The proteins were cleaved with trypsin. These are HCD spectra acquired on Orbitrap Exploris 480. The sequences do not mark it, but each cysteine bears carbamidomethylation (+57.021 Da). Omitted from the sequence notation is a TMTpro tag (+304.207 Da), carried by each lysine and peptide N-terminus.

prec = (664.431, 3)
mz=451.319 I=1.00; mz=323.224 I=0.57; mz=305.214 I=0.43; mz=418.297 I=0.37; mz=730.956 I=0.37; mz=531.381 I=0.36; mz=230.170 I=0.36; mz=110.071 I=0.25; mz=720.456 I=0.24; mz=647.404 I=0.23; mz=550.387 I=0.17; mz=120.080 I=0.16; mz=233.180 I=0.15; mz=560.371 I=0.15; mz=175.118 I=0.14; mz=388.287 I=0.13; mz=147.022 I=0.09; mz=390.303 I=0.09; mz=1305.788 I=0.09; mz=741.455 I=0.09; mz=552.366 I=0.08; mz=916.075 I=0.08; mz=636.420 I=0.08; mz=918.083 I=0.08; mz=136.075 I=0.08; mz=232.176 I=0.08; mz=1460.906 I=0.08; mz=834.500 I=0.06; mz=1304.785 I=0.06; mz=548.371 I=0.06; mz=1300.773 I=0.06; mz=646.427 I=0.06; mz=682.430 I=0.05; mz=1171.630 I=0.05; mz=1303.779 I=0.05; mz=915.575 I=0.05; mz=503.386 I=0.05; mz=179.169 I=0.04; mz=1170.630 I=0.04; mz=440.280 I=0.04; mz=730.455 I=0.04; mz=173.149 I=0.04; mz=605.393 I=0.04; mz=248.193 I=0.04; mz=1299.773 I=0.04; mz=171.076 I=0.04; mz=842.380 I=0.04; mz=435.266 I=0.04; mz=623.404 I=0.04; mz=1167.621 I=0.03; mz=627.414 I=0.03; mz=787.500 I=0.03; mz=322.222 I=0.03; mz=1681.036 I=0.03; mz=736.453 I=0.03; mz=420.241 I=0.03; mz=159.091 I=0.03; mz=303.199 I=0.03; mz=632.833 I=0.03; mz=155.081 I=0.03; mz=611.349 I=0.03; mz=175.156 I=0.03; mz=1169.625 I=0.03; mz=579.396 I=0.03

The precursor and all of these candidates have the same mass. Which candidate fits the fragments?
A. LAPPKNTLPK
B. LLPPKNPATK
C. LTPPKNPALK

B fits best. Counting the matched b and y ions gives 4 for A, 13 for B and 3 for C.

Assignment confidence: very high
Peaks accounted for: y1 451.319 | y2 552.366 | y3 623.404 | y4 720.456 | y5 834.500 | y7²⁺ 682.430 | y8 1460.906 | y8²⁺ 730.956 | y9²⁺ 787.500 | b1 418.297 | b2 531.381 | b5²⁺ 579.396 | b6²⁺ 636.420 | y3-H2O 605.393 | y3-H2O²⁺ 303.199 | b6-H2O²⁺ 627.414 | a1 390.303 | a2 503.386 | PPKN internal 741.455 | intact tag 305.214